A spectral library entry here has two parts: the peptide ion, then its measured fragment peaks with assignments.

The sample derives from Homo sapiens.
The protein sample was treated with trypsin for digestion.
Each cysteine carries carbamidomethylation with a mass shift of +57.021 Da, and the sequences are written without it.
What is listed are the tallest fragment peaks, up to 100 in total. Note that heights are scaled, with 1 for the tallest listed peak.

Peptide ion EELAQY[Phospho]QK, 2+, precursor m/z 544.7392
150.029(0.03)
158.876(0.02)
175.757(0.02)
193.546(0.02)
200.576(0.02)
206.862(0.03)
257.408(0.02)
259.126(0.18)
267.119(0.02)
280.584(0.03)
317.085(0.02)
326.172(0.11)
342.331(0.03)
353.246(0.02)
354.168(0.05) [b3-H2O]
368.486(0.02)
372.177(0.10) [b3]
389.129(0.09)
391.072(0.13)
416.193(0.04)
426.108(0.21)
467.163(0.03)
472.756(0.14)
483.127(0.13)
501.254(0.05)
502.331(0.06)
503.753(0.14)
508.161(0.11)
518.206(0.58) [y3]
519.952(0.03)
521.195(0.07)
521.256(0.14)
527.745(0.04)
549.177(0.09)
569.147(0.09)
614.332(0.04)
628.249(0.13) [y4-H2O]
628.264(0.04)
629.237(0.61) [y4-NH3]
646.260(0.55) [y4]
646.286(0.04)
650.285(0.23)
652.319(0.18)
657.258(0.11)
667.266(0.14)
667.830(0.18)
671.263(0.12)
682.354(0.11)
689.312(0.03)
700.266(0.18) [y5-NH3]
703.250(0.12)
710.672(0.03)
717.304(1.00) [y5]
718.320(0.05)
719.140(0.02)
743.264(0.13)
758.291(0.02)
763.341(0.15)
771.373(0.12)
772.399(0.13)
780.352(0.12)
790.491(0.02)
805.294(0.09)
813.304(0.04)
821.994(0.02)
826.427(0.05)
830.382(0.73) [y6]
830.414(0.16)
832.299(0.04)
839.252(0.02)
843.436(0.12)
844.365(0.17)
869.280(0.08)
941.422(0.11) [y7-H2O]
Certainty: 98%

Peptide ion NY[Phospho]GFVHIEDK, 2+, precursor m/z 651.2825
262.145(0.02) [y2]
330.085(0.03) [a2]
358.082(0.02) [b2]
373.180(0.01)
391.184(0.02) [y3]
504.266(0.03) [y4]
534.174(0.01) [a4]
562.173(0.02) [b4]
578.732(0.01)
594.265(0.03) [y9++]
611.797(0.02)
633.261(0.02)
634.250(0.02)
641.327(0.08) [y5]
642.274(0.05) [precursor-H2O++]
661.237(0.03) [b5]
740.393(0.04) [y6]
770.304(0.02) [a6]
798.297(0.02) [b6]
799.387(0.01)
887.466(0.02) [y7]
911.387(0.01) [b7]
944.481(0.07) [y8]
945.513(0.01)
1040.423(0.04) [b8]
1155.456(0.01) [b9]
1169.495(0.01) [y9-H2O]
1197.498(0.06)
1224.494(0.03)
1267.512(0.02)
1283.536(0.11)
1301.559(1.00) [precursor]
Certainty: 99%

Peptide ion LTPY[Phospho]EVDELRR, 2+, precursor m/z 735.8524
231.098(0.02)
389.225(0.02)
444.317(0.02)
458.749(0.01) [y7++]
486.127(0.01)
555.339(0.01) [y4-H2O]
573.341(0.03) [y4]
574.362(0.02)
579.797(0.05)
620.271(0.02) [y9-NH3++]
624.357(0.02)
628.784(0.29) [y9++]
629.350(0.01)
630.175(0.02)
630.289(0.05)
630.349(0.02)
679.316(0.03) [y10++]
682.839(0.01)
684.227(0.04) [internal PY[Phospho]EVD]
684.259(0.02) [b5]
684.301(0.06)
685.848(0.03)
687.359(0.02)
695.867(0.02)
698.785(0.02)
714.335(0.02)
726.846(0.10) [precursor-H2O++]
783.334(0.01) [b6]
787.447(0.02) [y6]
847.420(0.02)
854.344(0.02)
901.459(0.01)
1027.405(0.02) [b8]
1107.568(0.01)
1116.563(0.02)
1145.480(0.02)
1159.501(0.01) [y8]
1256.563(0.30) [y9]
1452.682(0.20)
1470.700(1.00) [precursor]
Certainty: 99%